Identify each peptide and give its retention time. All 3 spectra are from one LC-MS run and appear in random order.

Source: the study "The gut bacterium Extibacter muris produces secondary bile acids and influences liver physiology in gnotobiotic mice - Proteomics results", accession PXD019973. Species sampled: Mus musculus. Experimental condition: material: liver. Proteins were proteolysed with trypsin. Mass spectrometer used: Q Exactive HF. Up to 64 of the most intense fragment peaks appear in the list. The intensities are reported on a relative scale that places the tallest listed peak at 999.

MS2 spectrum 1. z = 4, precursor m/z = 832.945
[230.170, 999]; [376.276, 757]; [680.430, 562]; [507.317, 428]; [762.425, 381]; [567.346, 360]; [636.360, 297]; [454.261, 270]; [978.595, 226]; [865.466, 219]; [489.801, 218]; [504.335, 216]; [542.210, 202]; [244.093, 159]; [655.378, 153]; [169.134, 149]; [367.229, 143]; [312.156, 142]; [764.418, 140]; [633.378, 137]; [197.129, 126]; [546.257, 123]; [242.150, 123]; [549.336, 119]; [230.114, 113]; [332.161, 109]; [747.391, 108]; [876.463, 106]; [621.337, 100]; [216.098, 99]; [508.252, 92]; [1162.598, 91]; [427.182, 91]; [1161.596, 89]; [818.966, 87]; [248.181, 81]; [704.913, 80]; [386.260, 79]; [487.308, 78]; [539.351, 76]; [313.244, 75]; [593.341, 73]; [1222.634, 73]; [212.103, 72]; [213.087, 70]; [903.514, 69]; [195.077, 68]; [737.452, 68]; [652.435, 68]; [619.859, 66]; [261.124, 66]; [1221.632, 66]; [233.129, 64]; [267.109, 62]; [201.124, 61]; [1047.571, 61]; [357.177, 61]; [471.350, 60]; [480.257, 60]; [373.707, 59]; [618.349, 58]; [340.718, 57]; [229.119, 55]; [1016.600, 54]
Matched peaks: 376.28: y1 | 507.32: y2 | 636.36: y3 | 764.42: y4 | 865.47: y5 | 242.15: b2 | 508.25: b4 | 621.34: b5 | 978.60: b6 | 489.80: b6^2 | 619.86: b8^2 | 655.38: b9^2 | 704.91: b10^2 | 762.43: b11^2 | 818.97: b12^2 | 618.35: y3-H2O | 747.39: y4-NH3 | 373.71: y4-H2O^2 | 480.26: a4 | 593.34: a5 | 332.16: internal-PYA | 357.18: internal-DLQ | 546.26: internal-PYAVD | 737.45: internal-EHLK[TMT6plex] | 230.17: tag ion
Proposed sequence: LQEHLK[TMT6plex]PYAVDLQDQINTQTQEMK[TMT6plex]
Certainty: 99%
Runners-up: nothing close
tR = 73.9 min

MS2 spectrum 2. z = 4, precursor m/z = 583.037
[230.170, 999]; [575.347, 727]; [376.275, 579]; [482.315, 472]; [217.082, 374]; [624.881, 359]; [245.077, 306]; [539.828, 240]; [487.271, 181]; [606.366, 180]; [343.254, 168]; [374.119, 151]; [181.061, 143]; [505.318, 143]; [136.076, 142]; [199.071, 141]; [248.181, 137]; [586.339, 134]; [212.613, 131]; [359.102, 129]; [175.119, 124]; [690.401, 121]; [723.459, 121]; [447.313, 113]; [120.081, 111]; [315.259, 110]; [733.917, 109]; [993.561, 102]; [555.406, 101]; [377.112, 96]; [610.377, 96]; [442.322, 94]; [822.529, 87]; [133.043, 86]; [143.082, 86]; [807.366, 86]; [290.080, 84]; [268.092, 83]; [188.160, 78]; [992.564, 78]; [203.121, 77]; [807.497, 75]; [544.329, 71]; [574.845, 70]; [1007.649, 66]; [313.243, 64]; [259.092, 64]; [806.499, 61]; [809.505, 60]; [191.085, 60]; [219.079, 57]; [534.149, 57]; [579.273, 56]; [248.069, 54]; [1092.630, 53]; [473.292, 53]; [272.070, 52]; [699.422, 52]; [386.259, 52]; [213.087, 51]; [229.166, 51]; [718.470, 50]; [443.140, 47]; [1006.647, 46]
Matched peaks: 376.28: y1 | 505.32: y2 | 606.37: y3 | 482.32: y4^2 | 539.83: y5^2 | 575.35: y6^2 | 624.88: y7^2 | 690.40: y8^2 | 733.92: y9^2 | 245.08: b2 | 374.12: b3 | 534.15: b4 | 217.08: a2 | 191.09: internal-SM-CO | 219.08: internal-SM | 248.07: internal-C[Carbamidomethyl]S | 259.09: internal-EE | 272.07: internal-EC[Carbamidomethyl]-H2O | 290.08: internal-EC[Carbamidomethyl] | 359.10: internal-EC[Carbamidomethyl]S-H2O | 377.11: internal-EC[Carbamidomethyl]S | 473.29: internal-DK[TMT6plex] | 544.33: internal-ADK[TMT6plex] | 133.04: imm(C(cam)) | 230.17: tag ion
Proposed sequence: DEEC[Carbamidomethyl]SELSMVADK[TMT6plex]TEK[TMT6plex]
Certainty: 99%
Runners-up: nothing close
tR = 69.2 min

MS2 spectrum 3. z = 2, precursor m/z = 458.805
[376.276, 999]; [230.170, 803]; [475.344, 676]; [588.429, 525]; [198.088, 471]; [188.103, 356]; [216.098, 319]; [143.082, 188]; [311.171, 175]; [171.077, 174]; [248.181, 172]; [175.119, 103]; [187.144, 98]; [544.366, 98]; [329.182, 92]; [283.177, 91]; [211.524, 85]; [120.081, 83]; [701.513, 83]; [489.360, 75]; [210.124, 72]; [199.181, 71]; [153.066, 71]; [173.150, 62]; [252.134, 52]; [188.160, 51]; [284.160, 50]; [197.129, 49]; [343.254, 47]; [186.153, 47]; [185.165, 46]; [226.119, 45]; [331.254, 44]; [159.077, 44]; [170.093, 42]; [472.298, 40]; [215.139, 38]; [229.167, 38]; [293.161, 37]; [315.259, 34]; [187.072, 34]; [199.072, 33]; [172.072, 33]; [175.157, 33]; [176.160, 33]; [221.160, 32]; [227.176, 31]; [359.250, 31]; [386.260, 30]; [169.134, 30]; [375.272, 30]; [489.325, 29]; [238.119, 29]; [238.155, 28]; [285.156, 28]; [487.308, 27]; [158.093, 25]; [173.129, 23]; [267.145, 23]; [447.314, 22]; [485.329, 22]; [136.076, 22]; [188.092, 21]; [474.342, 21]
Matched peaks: 376.28: y1 | 489.36: y2 | 588.43: y3 | 701.51: y4 | 216.10: b3 | 329.18: b4 | 359.25: y1-NH3 | 386.26: y5-NH3^2 | 198.09: b3-H2O | 311.17: b4-H2O | 188.10: a3 | 230.17: tag ion
Proposed sequence: AGSIVLK[TMT6plex]
Certainty: 90%
Runners-up: nothing close
tR = 44.5 min